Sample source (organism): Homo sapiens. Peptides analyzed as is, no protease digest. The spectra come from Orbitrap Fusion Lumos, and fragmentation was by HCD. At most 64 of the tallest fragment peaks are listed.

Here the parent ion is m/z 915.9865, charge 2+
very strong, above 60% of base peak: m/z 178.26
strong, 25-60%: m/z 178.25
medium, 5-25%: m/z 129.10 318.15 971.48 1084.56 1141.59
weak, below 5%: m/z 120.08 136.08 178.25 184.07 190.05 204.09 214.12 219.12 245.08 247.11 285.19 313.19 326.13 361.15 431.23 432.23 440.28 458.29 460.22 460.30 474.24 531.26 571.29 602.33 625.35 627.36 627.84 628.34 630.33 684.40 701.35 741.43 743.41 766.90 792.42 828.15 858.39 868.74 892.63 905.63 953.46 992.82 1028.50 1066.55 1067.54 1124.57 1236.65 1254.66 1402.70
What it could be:
1. EDVGSNKGAIIGLM(ox)VGGVV (very likely)
Modified residues: oxidation on M14 | Chemical formula: C78H135N21O27S | Calculated monoisotopic mass: 1829.9557 Da | Precursor mass error: +1.5 ppm | Matched intensity: 21% | Measured neutral mass: 1829.958 Da | Order taken from the database: E1-D2, V3-A9, V15-V19
Annotated peaks: b(11) (1084.56), b(10) (971.48), b(12) (1141.59), b(9) (858.39), b(12)(2+) (571.29), b(13) (1254.66), b(2) (245.08), b(14)(2+) (701.35), b(11)-H2O (1066.55), y(4)-H2O (313.19), b(10)-H2O (953.46), b(13)(2+) (627.84), b(11)-NH3 (1067.54), b(3)-H2O (326.13), b(12)-NH3 (1124.57), b(13)-H2O (1236.65)